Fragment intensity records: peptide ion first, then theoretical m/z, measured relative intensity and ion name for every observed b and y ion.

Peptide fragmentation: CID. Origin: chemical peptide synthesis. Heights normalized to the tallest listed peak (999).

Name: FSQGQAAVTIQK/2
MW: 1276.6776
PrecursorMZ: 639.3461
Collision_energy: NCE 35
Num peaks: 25
235.108 25 b2+
275.171 92 y2+
330.208 4 y6++
363.166 41 b3+
388.255 108 y3+
420.188 65 b4+
429.756 11 y8++
458.267 5 y9++
489.303 999 y4+
522.296 378 y10++
548.246 145 b5+
565.812 136 y11++
588.372 355 y5+
619.283 131 b6+
659.409 446 y6+
690.321 102 b7+
730.446 556 y7+
789.389 379 b8+
858.504 167 y8+
890.437 73 b9+
915.526 641 y9+
1003.521 80 b10+
1043.584 86 y10+
1130.616 14 y11+
1131.579 91 b11+

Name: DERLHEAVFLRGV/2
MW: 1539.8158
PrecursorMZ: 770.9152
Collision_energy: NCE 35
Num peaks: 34
245.077 1 b2+
331.209 4 y3+
381.237 1 y7++
390.685 3 b6++
401.178 12 b3+
426.204 10 b7++
444.293 5 y4+
445.758 1 y8++
475.738 16 b8++
514.262 13 b4+
514.288 13 y9++
549.272 14 b9++
570.830 4 y10++
591.361 17 y5+
605.814 9 b10++
648.880 127 y11++
651.321 15 b5+
683.865 47 b11++
690.430 14 y6+
712.376 32 b12++
713.402 999 y12++
761.467 78 y7+
780.363 19 b6+
851.401 10 b7+
890.509 22 y8+
950.469 21 b8+
1027.568 31 y9+
1097.537 12 b9+
1140.652 33 y10+
1210.621 7 b10+
1296.754 1 y11+
1366.723 1 b11+
1423.744 1 b12+
1425.796 1 y12+

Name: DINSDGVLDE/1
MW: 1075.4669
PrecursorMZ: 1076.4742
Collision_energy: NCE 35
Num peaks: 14
343.161 11 b3+
376.171 21 y3+
430.193 27 b4+
475.240 6 y4+
532.261 69 y5+
545.220 72 b5+
602.242 48 b6+
647.288 89 y6+
701.310 999 b7+
734.320 151 y7+
814.394 830 b8+
848.363 293 y8+
929.421 657 b9+
961.447 15 y9+

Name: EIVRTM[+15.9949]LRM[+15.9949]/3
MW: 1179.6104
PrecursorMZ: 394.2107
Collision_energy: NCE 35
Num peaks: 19
166.053 17 y1+
218.123 13 y3++
243.134 6 b2+
291.641 16 y4++
300.179 2 b5++
322.154 40 y2+
342.164 38 y5++
342.202 38 b3+
373.697 19 b6++
420.215 999 y6++
430.239 1 b7++
435.238 146 y3+
469.749 102 y7++
498.303 3 b4+
526.291 7 y8++
582.274 37 y4+
599.351 1 b5+
683.321 30 y5+
746.387 1 b6+

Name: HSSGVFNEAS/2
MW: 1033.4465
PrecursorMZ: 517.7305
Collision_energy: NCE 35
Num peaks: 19
177.087 27 y2+
225.098 6 b2+
306.130 16 y3+
308.148 4 b6++
312.130 3 b3+
369.152 4 b4+
420.173 37 y4+
429.691 117 b8++
465.209 999 b9++
468.220 77 b5+
567.241 43 y5+
615.289 75 b6+
666.309 6 y6+
723.331 4 y7+
729.331 33 b7+
810.363 3 y8+
858.374 131 b8+
897.395 3 y9+
929.411 68 b9+

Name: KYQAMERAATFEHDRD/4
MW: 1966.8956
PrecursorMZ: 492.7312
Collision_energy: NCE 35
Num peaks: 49
203.090 5 y3++
246.134 6 b4++
271.620 153 y4++
290.146 48 y2+
292.166 38 b2+
303.153 3 b7+++
307.135 13 y7+++
330.814 4 y8+++
336.141 12 y5++
350.511 7 b9+++
354.493 8 y9+++
376.176 6 b6++
384.194 9 b10+++
405.173 93 y3+
406.527 61 y10+++
409.675 33 y6++
420.224 19 b3+
433.217 15 b11+++
454.226 49 b7++
476.231 78 b12+++
495.717 2 y8++
516.900 76 y13+++
521.917 18 b13+++
525.263 19 b9++
531.236 23 y9++
542.232 137 y4+
559.586 143 y14+++
560.260 88 b14+++
575.787 62 b10++
609.286 44 y10++
613.941 999 y15+++
622.302 11 b5+
649.322 85 b11++
671.274 77 y5+
673.808 92 y11++
713.843 73 b12++
739.328 60 y12++
751.344 12 b6+
774.847 270 y13++
782.372 7 b13++
818.343 20 y6+
838.876 13 y14++
839.886 20 b14++
919.390 8 y7+
920.408 5 y15++
978.483 14 b8+
990.428 2 y8+
1049.520 1 b9+
1061.465 1 y9+